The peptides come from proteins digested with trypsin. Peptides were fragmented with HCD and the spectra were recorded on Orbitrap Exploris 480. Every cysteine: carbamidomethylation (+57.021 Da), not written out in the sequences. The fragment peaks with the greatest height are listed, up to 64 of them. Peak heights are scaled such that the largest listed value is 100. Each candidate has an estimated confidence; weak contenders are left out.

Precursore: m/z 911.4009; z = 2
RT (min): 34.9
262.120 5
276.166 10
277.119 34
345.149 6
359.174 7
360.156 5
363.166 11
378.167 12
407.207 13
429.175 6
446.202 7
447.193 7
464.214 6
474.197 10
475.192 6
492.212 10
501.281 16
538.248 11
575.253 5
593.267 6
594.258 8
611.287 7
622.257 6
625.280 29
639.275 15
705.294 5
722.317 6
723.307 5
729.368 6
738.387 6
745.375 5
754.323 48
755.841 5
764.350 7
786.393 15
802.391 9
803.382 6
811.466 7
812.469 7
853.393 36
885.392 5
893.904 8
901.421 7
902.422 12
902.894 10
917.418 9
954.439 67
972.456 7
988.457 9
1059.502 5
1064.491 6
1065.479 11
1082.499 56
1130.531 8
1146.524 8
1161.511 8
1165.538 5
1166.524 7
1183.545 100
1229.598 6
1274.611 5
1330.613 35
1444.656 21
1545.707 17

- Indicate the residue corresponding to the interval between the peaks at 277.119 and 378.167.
  Gap: 101.048 | Match: threonine (T) | Residue mass: 101.048

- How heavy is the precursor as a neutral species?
  1820.787 Da, which is the difference m/z − 1.00728 multiplied by 2.

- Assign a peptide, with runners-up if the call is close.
  FETNFTQTVESMMTR (90%)

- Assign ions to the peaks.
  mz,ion
276.166,y2
407.207,y3
538.248,y4
625.280,y5
754.323,y6
853.393,y7
954.439,y8
1082.499,y9
1183.545,y10
1330.613,y11
1444.656,y12
1545.707,y13
277.119,b2
378.167,b3
492.212,b4
639.275,b5
1064.491,y9-H2O
1065.479,y9-NH3
1165.538,y10-H2O
1166.524,y10-NH3
764.350,y13-H2O++
360.156,b3-H2O
474.197,b4-H2O
622.257,b5-NH3
722.317,b6-H2O
464.214,a4
611.287,a5
902.894,parent-NH3++
262.120,int. NF
363.166,int. TNF
447.193,int. VESM

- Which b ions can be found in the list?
  b2, b3, b4 and b5.

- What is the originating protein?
  Inosine-5'-monophosphate dehydrogenase (guaB, Q1D5W4), residues 141 to 155.

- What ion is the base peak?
  m/z 1183.545 is assigned as y10, that is, the last 10 residues (TQTVESMMTR), charge 1+.